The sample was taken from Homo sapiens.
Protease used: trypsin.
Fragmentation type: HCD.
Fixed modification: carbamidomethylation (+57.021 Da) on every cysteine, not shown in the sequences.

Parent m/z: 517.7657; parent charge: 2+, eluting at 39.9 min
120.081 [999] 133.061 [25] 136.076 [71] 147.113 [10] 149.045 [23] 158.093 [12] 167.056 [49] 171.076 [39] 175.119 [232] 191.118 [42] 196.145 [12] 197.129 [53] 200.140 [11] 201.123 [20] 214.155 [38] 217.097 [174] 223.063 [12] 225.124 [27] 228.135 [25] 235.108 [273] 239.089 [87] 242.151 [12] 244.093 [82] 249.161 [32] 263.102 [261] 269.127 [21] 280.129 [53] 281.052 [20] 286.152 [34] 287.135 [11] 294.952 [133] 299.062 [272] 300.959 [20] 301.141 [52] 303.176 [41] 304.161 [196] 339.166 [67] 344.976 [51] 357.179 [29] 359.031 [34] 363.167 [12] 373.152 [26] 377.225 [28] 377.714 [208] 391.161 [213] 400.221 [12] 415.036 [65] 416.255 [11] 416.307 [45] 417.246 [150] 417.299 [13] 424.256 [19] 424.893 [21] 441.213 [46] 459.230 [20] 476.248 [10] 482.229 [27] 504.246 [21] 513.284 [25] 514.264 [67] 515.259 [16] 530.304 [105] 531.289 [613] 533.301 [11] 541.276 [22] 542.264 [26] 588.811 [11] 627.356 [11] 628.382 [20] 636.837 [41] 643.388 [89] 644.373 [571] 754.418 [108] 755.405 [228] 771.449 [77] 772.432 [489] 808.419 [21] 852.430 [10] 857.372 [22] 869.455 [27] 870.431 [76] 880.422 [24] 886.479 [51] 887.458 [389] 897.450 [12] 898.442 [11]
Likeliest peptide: FDQLNIQ(deam)R (confidence 0.99)
Mods: deamidation on Q7
Chemical formula: C45H71N13O15
Calculated mass: 1033.5193 Da
Explained intensity: 66%
Source protein: Inositol polyphosphate 5-phosphatase OCRL (OCRL, Q01968)
Protein's organism: Homo sapiens
Neutral mass: 1033.517 Da
Order taken from the database: none
Assigned peaks: 120.081 imm(F); 158.093 y1-NH3; 175.119 y1; 200.140 int LN-CO; 214.155 int QL-CO; 228.135 int LN; 235.108 a2; 242.151 int QL; 244.093 int DQ; 263.102 b2; 286.152 y2-H2O; 287.135 y2-NH3; 304.161 y2; 357.179 int DQL; 363.167 a3; 373.152 b3-H2O; 391.161 b3; 400.221 y3-NH3; 417.246 y3; 476.248 a4; 504.246 b4; 514.264 y4-NH3; 531.289 y4; 644.373 y5; 755.405 y6-NH3; 772.432 y6; 869.455 y7-H2O; 870.431 y7-NH3; 887.458 y7